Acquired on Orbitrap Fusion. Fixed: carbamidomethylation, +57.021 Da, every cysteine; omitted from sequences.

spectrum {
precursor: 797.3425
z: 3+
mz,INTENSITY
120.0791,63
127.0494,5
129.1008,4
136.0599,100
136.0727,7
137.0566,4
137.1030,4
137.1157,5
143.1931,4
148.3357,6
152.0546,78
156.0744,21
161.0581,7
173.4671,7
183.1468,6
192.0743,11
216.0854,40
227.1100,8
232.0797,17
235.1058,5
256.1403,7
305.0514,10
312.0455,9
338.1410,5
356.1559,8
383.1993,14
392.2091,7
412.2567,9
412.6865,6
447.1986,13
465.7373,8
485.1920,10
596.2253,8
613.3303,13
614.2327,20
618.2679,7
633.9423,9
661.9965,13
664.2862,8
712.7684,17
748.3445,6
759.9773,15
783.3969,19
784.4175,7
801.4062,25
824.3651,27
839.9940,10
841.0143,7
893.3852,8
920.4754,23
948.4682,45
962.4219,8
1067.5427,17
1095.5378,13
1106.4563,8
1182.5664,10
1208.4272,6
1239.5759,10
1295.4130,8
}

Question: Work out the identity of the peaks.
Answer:
m/z 120.0791: imm(F)
m/z 156.0744: y1
m/z 227.1100: y2
m/z 235.1058: int. SF
m/z 338.1410: y3-H2O
m/z 356.1559: y3
m/z 392.2091: b8-H2O^2+
m/z 412.2567: b4
m/z 412.6865: y7^2+
m/z 447.1986: y8-H3PO4^2+
m/z 465.7373: b9-H2O^2+
m/z 485.1920: y4
m/z 596.2253: y5-H2O
m/z 613.3303: b6
m/z 614.2327: y5
m/z 783.3969: b8-H2O
m/z 801.4062: b8
m/z 824.3651: y7
m/z 893.3852: y8-H3PO4
m/z 920.4754: a9
m/z 948.4682: b9
m/z 1067.5427: a10
m/z 1095.5378: b10
m/z 1182.5664: b11
m/z 1208.4272: y10
m/z 1239.5759: b12

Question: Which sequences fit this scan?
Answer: RALASNTSFFSGCS(+79.97)PIEEEAH - very high, 99%

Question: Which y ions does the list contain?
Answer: y1, y2, y3, y4, y5, y7 and y10.